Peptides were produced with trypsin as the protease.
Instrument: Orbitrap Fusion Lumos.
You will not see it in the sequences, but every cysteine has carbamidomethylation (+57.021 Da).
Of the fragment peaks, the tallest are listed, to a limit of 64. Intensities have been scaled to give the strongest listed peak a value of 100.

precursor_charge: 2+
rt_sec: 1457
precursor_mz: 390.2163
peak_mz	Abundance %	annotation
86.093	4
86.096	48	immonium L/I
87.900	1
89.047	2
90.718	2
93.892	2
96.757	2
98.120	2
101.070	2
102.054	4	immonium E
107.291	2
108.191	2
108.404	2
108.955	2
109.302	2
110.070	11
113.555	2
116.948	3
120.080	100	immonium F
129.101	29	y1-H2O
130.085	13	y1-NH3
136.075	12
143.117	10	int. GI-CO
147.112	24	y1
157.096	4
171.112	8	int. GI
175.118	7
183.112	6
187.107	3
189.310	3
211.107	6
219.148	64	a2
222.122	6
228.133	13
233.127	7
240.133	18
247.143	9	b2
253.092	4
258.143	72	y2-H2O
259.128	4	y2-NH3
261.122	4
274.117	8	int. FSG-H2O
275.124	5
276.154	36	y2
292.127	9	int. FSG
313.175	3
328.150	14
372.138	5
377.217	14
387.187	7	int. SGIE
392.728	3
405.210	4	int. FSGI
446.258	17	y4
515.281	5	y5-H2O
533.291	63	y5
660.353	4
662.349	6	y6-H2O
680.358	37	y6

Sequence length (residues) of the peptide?
7 residues.

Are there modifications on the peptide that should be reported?
No reportable modification.

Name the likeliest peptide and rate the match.
VFSGIEK [0.95]

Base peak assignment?
The annotation at m/z 120.080 is immonium F, which stands for the immonium ion of phenylalanine.

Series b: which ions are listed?
b2.

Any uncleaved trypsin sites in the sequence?
None were missed.

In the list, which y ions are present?
y1, y2, y4, y5 and y6.